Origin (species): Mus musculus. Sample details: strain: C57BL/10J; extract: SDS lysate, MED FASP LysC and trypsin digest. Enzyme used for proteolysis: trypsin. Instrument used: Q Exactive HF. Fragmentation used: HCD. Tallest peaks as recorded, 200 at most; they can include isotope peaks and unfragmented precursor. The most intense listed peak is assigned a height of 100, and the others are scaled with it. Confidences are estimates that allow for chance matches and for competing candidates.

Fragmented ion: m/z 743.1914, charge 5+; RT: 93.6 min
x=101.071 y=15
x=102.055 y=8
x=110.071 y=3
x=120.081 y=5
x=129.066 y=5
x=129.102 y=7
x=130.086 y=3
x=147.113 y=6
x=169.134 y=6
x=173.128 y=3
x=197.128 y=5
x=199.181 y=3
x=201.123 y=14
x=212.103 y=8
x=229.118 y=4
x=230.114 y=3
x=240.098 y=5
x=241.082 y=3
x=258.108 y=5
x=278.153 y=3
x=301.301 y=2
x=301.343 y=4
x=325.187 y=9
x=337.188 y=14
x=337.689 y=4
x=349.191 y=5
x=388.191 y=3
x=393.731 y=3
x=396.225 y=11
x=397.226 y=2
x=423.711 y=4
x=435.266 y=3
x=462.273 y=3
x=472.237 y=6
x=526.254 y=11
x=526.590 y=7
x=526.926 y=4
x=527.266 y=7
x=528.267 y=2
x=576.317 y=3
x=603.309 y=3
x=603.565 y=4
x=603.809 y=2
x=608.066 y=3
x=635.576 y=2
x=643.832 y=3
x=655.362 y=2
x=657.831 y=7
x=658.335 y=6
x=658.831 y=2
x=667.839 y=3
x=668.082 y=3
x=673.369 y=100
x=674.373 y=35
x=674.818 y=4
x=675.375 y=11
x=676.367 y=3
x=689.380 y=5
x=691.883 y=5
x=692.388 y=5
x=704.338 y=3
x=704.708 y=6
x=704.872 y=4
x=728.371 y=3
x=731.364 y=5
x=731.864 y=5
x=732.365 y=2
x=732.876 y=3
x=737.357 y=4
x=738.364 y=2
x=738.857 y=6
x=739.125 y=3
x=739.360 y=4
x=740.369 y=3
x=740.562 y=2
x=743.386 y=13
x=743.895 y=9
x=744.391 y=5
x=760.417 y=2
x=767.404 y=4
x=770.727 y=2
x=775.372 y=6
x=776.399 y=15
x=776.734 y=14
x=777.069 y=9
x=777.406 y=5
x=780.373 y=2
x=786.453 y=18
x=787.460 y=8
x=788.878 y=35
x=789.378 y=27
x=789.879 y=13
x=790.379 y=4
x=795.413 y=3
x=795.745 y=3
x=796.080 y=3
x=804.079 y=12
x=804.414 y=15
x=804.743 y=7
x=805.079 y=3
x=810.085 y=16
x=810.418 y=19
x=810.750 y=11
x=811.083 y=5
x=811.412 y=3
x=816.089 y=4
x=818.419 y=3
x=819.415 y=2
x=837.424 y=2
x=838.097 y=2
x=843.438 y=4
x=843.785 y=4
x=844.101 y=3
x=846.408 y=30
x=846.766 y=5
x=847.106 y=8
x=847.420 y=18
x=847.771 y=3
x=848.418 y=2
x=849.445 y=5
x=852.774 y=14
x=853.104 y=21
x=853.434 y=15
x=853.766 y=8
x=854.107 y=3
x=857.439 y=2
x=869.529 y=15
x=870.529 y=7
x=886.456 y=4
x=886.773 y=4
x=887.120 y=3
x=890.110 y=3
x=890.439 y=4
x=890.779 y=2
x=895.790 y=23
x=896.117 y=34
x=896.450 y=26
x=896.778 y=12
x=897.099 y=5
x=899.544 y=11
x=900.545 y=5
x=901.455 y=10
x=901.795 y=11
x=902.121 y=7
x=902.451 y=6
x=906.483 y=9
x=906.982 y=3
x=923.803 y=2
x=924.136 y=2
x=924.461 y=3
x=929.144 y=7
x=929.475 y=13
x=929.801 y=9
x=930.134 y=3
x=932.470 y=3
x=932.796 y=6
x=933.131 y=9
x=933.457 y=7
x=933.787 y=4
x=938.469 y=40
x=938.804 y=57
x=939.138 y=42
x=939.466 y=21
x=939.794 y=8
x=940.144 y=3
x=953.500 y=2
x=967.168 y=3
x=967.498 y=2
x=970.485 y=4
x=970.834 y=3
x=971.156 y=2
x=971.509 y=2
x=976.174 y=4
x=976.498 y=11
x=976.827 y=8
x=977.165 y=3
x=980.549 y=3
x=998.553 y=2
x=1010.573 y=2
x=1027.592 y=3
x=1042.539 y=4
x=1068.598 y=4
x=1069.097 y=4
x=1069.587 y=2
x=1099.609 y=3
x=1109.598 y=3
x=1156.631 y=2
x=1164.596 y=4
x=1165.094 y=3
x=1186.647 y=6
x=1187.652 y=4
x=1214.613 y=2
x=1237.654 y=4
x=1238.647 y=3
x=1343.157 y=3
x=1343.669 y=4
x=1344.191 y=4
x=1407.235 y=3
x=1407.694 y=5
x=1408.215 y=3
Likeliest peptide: DIEEHLQRVGHFDPVTRSPLTQEQLIPNLAMK
Posterior probability: 0.99
Modifications: none; Formula: C163H263N47O50S; Monoisotopic mass: 3710.9203 Da; Precursor error: +0.1 ppm; Share of listed intensity explained: 60%; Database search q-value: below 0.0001; Species: Mus musculus; Measured neutral mass: 3710.921 Da
Explained peaks: immonium Q at 101.071; immonium E at 102.055; immonium H at 110.071; immonium F at 120.081; y1-H2O at 129.102; y1-NH3 at 130.086; y1 at 147.113; internal-PV-CO at 169.134; internal-PV at 197.128; a2 at 201.123; internal-PN at 212.103; b2 at 229.118; internal-TQ at 230.114; internal-QE-H2O at 240.098; internal-QE at 258.108; y2 at 278.153; internal-IPN at 325.187; y6++ at 337.188; y6++ iso1 at 337.689; y3 at 349.191; y7++ at 393.731; internal-PNLA at 396.225; internal-PNLA iso1 at 397.226; y4 at 462.273; internal-LTQE at 472.237; b13+++ at 526.254; b13+++ iso1 at 526.590; b13+++ iso2 at 526.926; internal-PNLAM at 527.266; internal-PNLAM iso1 at 528.267; y5 at 576.317; b11++ at 657.831; b11++ iso1 at 658.335; y6 at 673.369; y6 iso1 at 674.373; y6 iso2 at 675.375; b12++ at 731.364; b12++ iso1 at 731.864; b12++ iso2 at 732.365; b20+++ at 776.399; b20+++ iso1 at 776.734; b20+++ iso2 at 777.069; b20+++ iso3 at 777.406; y7 at 786.453; y7 iso1 at 787.460; b13++ at 788.878; b13++ iso1 at 789.378; b13++ iso2 at 789.879; b13++ iso3 at 790.379; b21+++ at 810.085; b21+++ iso1 at 810.418; b21+++ iso2 at 810.750; b21+++ iso3 at 811.083; b22+++ at 852.774; b22+++ iso1 at 853.104; b22+++ iso2 at 853.434; b22+++ iso3 at 853.766; b23+++ at 895.790; b23+++ iso1 at 896.117; b23+++ iso2 at 896.450; b23+++ iso3 at 896.778; y8 at 899.544; y8 iso1 at 900.545; b24+++ at 938.469; b24+++ iso1 at 938.804; b24+++ iso2 at 939.138; b24+++ iso3 at 939.466; b25+++ at 976.174; y9-NH3 at 1010.573; y9 at 1027.592; y19++ at 1068.598; y19++ iso1 at 1069.097; y10 at 1156.631; b21++ at 1214.613